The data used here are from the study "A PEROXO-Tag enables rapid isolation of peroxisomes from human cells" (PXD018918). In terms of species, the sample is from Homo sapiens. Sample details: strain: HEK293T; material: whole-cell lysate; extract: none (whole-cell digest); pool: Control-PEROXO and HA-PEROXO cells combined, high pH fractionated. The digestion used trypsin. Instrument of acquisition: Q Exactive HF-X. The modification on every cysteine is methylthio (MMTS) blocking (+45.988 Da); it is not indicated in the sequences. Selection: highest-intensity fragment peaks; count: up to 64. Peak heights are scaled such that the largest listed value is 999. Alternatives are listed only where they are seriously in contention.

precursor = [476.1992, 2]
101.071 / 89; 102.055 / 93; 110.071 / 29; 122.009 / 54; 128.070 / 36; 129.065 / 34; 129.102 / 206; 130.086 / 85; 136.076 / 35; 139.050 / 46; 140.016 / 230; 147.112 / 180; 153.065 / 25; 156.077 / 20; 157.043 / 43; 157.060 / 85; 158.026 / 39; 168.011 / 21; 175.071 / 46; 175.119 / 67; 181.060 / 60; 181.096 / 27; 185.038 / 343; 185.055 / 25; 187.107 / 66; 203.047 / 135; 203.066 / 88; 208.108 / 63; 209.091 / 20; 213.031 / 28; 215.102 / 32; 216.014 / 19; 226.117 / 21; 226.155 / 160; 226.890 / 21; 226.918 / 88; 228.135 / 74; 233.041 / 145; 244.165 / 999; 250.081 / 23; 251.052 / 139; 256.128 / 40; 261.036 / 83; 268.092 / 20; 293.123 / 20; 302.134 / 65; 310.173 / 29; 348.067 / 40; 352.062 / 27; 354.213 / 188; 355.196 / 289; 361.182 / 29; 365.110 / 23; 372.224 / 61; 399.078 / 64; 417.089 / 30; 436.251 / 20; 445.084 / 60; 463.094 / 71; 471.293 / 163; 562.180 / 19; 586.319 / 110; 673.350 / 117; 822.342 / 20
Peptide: ECSDVQPK (0.99)
Elemental formula: C37H62N10O15S2
Monoisotopic mass: 950.3838 Da
Bonds covered: 7 of 7
Protein match: NADH dehydrogenase [ubiquinone] 1 alpha subcomplex subunit 2 (NDUFA2, O43678)
Taxon: Homo sapiens
Stretches of unproven order: none
Peak assignments: y1 147.112, y2 244.165, y3 372.224, y4 471.293, y5 586.319, y6 673.350, y7 822.342, y1-H2O 129.102, y1-NH3 130.086, y2-H2O 226.155, y3-H2O 354.213, y3-NH3 355.196, b2-H2O 261.036, b3-H2O 348.067, b4-H2O 463.094, a1 102.055, a2 251.052, int SD-CO 175.071, int SD-H2O 185.055, int DV-CO 187.107, int SD 203.066, int DV 215.102, int QP 226.117, int VQ 228.135, int SDV 302.134, int CSD 352.062, Imm-Q 101.071